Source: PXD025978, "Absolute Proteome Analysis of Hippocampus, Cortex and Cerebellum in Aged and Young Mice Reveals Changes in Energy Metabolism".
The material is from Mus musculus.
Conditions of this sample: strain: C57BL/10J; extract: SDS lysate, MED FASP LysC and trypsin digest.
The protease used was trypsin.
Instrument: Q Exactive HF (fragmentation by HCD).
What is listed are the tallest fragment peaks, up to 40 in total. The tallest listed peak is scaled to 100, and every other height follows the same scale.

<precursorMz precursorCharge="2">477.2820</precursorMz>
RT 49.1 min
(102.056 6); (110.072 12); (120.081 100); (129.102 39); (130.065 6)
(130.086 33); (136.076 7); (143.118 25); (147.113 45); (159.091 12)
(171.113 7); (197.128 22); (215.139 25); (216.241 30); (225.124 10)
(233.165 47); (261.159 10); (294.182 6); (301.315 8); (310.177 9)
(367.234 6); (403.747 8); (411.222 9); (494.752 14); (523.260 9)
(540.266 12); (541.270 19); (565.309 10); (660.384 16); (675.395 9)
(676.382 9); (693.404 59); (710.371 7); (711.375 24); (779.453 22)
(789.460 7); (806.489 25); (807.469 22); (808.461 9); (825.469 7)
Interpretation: FLGRVSFK
Match confidence: 99%
Competing matches: n/a
Monoisotopic mass: 952.5494 Da
Mass error: +0.0 ppm
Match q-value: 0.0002
Labelled peaks: imm. F 120.08; y1-H2O 129.10; y1-NH3 130.09; int(LG-CO) 143.12; y1 147.11; int(LG) 171.11; a2 233.17; b2 261.16; y2 294.18; y7^2 403.75; b6 660.38; y6-H2O 675.40; y6-NH3 676.38; y6 693.40; y7-NH3 789.46; y7 806.49